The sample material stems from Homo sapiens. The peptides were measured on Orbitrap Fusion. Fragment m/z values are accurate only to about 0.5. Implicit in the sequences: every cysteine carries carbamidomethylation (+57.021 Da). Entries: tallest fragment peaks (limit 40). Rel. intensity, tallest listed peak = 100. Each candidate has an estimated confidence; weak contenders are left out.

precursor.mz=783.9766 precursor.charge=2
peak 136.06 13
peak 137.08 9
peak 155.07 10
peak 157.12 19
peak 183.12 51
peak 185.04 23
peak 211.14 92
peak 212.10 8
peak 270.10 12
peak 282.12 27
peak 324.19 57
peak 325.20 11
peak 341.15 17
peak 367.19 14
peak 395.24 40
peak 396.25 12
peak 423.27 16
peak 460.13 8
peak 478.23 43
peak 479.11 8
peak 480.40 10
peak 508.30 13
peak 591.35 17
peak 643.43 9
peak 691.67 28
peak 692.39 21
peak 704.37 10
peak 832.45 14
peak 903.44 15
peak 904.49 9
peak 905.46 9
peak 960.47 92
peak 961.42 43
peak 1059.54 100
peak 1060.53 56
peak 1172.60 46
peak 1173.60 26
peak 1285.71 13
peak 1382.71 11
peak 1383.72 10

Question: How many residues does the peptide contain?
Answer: It has 15 residues.

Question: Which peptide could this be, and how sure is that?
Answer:
1) ALPLIVGAQLIHADK(+8) 0.99

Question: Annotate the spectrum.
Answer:
155.07	y1
270.10	y2
341.15	y3
478.23	y4
591.35	y5
704.37	y6
832.45	y7
903.44	y8
960.47	y9
1059.54	y10
1172.60	y11
1285.71	y12
643.43	y12 2+
1382.71	y13
692.39	y13 2+
185.04	b2
282.12	b3
395.24	b4
508.30	b5
460.13	y4-H2O
157.12	a2
367.19	a4
396.25	b4 M+1
479.11	y4 M+1
904.49	y8 M+1
961.42	y9 M+1
1060.53	y10 M+1
1173.60	y11 M+1
1383.72	y13 M+1